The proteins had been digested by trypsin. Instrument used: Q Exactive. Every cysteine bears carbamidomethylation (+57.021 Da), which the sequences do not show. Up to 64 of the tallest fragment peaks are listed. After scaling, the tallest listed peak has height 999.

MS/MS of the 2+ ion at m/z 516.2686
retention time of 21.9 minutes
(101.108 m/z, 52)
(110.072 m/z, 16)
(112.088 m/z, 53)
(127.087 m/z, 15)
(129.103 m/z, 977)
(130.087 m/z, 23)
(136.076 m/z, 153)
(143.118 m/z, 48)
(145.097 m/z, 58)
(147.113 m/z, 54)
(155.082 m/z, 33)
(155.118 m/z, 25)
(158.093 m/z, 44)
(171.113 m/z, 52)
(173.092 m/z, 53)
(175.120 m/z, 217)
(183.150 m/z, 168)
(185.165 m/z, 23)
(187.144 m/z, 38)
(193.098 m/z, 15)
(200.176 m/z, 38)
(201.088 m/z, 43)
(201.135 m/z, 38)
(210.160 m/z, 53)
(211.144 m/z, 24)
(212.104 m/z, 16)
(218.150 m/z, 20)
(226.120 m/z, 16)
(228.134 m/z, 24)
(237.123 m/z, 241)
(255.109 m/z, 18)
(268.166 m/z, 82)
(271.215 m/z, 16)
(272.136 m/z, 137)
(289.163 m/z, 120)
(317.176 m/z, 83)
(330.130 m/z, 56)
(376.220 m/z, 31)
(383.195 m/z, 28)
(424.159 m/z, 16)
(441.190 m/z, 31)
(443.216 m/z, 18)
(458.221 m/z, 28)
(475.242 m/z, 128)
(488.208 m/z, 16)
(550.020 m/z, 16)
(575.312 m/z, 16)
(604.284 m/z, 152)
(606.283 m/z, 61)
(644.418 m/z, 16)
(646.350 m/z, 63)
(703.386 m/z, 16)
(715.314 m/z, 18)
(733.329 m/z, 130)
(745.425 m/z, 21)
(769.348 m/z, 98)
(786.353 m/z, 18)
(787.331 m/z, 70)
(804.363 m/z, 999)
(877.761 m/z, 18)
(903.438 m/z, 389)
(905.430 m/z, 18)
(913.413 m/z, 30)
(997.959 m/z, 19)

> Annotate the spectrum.
  175.120 y1
  289.163 y2
  475.242 y3
  604.284 y4
  733.329 y5
  804.363 y6
  903.438 y7
  158.093 y1-NH3
  272.136 y2-NH3
  458.221 y3-NH3
  715.314 y5-H2O
  786.353 y6-H2O
  787.331 y6-NH3
  443.216 y7-H2O++
  210.160 b2-H2O
  211.144 b2-NH3
  101.108 a1
  200.176 a2
  271.215 a3
  143.118 int(VA-CO)
  171.113 int(VA)
  173.092 int(AE-CO)
  201.088 int(AE)
  330.130 int(AEE)
  112.088 imm(R-NH3)

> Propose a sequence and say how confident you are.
{"KVAEEWNR": "99%"}

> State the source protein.
TRAP transporter solute receptor, DctP family (HMPREF9195_02134, A0AA87NP55, Treponema medium), residues 44 to 51.

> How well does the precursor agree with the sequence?
m/z calculated: 516.2671. Resulting error: +3.0 ppm.